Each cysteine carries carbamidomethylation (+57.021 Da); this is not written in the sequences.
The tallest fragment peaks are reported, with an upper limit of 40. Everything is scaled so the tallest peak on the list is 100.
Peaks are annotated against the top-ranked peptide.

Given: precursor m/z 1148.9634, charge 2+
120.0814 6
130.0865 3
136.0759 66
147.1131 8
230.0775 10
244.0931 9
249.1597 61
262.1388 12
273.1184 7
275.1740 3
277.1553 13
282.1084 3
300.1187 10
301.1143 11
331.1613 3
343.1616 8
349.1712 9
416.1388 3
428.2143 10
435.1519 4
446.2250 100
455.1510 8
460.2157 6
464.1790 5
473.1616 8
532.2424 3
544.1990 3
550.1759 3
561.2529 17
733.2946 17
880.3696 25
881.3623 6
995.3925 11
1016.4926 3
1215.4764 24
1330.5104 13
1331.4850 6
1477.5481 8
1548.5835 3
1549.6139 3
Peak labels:
147.1131	y1
262.1388	y2
349.1712	y3
446.2250	y4
561.2529	y5
733.2946	y7
880.3696	y8
995.3925	y9
1215.4764	y11
1330.5104	y12
1477.5481	y13
1548.5835	y14
277.1553	b2
130.0865	y1-NH3
331.1613	y3-H2O
428.2143	y4-H2O
249.1597	a2
230.0775	internal GGD
244.0931	internal GDA
282.1084	internal DPS-H2O
300.1187	internal DPS
301.1143	internal GGDA
343.1616	internal IGGD
435.1519	internal DFGD
120.0814	F immonium
136.0759	Y immonium
Top candidate: YIGGDAGDAFDGYDFGDDPSDK (confidence 0.99)
Chemical formula: C100H133N23O40 | Calculated monoisotopic mass: 2295.9080 Da | Mass error: +1.8 ppm | Matched intensity: 87% | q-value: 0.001 | Source protein: Fibrinogen gamma chain (FGG, A0A8P0TNR1) | Location: 307-328 | Taxon: Canis lupus | Measured neutral mass: 2295.912 Da | Termini: one end was not made by the enzyme | Order not shown by the fragments: Y1-I2, G3-D8, G12-Y13, G16-D17

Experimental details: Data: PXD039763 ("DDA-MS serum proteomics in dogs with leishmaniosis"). The biological material was derived from Canis lupus familiaris. Conditions of this sample: material: serum; extract: SCX elution 100 mM NH4HCO3. Proteolytic enzyme: trypsin. The spectra were recorded on Q Exactive.